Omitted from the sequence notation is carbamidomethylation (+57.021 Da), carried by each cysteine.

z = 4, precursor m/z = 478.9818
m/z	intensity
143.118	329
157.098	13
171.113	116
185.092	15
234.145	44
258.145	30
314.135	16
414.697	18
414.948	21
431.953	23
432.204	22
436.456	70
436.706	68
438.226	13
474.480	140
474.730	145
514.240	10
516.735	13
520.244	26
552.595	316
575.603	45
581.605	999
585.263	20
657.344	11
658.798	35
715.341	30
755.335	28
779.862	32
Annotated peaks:
234.145	y2
516.735	y9^2
585.263	y10^2
658.798	y11^2
715.341	y12^2
779.862	y13^2
520.244	y13^3
552.595	y14^3
414.697	y14^4
581.605	y15^3
436.456	y15^4
171.113	b2
258.145	b3
143.118	a2
474.480	precursor-H2O^4
474.730	precursor-NH3^4
157.098	int. SP-CO
185.092	int. SP
314.135	int. SPE
414.948	y14^4 isotope
436.706	y15^4 isotope
Suggested sequence: GISPEIFHSSHQETESK - 99%
Modifications: none
Calculated mass: 1911.8963 Da
Error: +1.0 ppm
Matched intensity: 94%
Backbone bonds with an ion: 8 of 16

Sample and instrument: The sample: run type: standard. Which fragmentation method? HCD. Source: synthetic peptides.